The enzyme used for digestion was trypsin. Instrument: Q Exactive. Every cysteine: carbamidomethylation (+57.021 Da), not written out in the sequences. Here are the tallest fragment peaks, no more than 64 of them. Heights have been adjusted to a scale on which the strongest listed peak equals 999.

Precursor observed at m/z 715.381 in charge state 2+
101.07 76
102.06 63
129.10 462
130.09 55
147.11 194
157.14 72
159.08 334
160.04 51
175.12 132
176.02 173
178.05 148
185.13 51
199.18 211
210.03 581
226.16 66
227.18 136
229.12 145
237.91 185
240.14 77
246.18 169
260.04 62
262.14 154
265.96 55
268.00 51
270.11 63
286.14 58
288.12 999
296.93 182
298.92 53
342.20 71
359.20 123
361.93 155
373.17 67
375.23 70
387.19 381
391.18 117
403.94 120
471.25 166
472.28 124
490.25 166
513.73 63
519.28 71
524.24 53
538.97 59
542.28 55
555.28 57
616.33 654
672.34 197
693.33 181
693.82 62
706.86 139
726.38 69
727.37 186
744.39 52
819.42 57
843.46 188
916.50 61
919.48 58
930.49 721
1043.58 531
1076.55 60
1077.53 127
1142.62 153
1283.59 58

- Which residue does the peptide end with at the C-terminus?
  K = lysine.

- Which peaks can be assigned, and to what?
  101.07 = Imm-Q, 102.06 = Imm-E, 129.10 = y(1)-H2O, 130.09 = y(1)-NH3, 147.11 = y(1), 159.08 = b(2), 226.16 = internal-PK, 229.12 = internal-EV, 262.14 = y(2), 270.11 = b(3)-H2O, 286.14 = internal-GEV, 288.12 = b(3), 342.20 = internal-EVL, 359.20 = a(4), 373.17 = y(3)-H2O, 387.19 = b(4), 391.18 = y(3), 519.28 = y(4), 616.33 = y(5), 726.38 = y(6)-H2O, 727.37 = y(6)-NH3, 744.39 = y(6), 843.46 = y(7), 930.49 = y(8), 1043.58 = y(9)

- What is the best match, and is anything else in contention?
  TGEVLSVQPKEDK
Confidence: 99%
Runners-up: -

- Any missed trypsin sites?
  Missed cleavages: 1; C-terminal to K10.